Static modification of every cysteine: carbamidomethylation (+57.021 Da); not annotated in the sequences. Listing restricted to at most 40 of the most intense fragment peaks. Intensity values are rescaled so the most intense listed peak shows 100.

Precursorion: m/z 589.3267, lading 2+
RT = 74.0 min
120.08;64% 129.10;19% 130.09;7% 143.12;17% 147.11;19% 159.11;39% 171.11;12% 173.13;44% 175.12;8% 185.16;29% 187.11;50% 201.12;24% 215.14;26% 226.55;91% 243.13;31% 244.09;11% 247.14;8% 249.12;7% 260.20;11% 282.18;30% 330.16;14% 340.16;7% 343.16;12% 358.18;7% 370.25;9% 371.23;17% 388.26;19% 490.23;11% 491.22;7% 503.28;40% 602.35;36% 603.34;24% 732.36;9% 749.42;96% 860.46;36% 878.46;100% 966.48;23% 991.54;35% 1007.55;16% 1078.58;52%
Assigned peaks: 147.11 [y1], 260.20 [y2], 388.26 [y3], 503.28 [y4], 602.35 [y5], 749.42 [y6], 878.46 [y7], 991.54 [y8], 1078.58 [y9], 187.11 [b2], 129.10 [y1-18], 130.09 [y1-17], 370.25 [y3-18], 371.23 [y3-17], 282.18 [b3-18], 159.11 [a2], 173.13 [int. SI-28], 201.12 [int. SI], 215.14 [int. IE-28], 243.13 [int. IE], 244.09 [int. DQ], 247.14 [int. FV], 330.16 [int. SIE], 343.16 [int. VDQ], 490.23 [int. FVDQ], 120.08 [imm F]
Putative peptide: VSIEFVDQLK
Probability correct: 0.99
Runners-up: none in contention
PTMs: none
Matched intensity: 74%
Backbone bonds with an ion: 9 of 9
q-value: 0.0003
Protein match: ABC transporter substrate-binding protein (CBS1_09685, A0ABX5QUI4)

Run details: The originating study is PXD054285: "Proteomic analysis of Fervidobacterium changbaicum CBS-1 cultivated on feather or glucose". The sample derives from Fervidobacterium changbaicum. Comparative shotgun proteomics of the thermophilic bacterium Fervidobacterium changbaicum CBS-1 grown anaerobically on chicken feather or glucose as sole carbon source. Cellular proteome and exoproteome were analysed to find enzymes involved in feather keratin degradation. Sample conditions: strain: CBS-1; genome: CP026721. The sample was digested using trypsin. Instrument of acquisition: Orbitrap Exploris 480.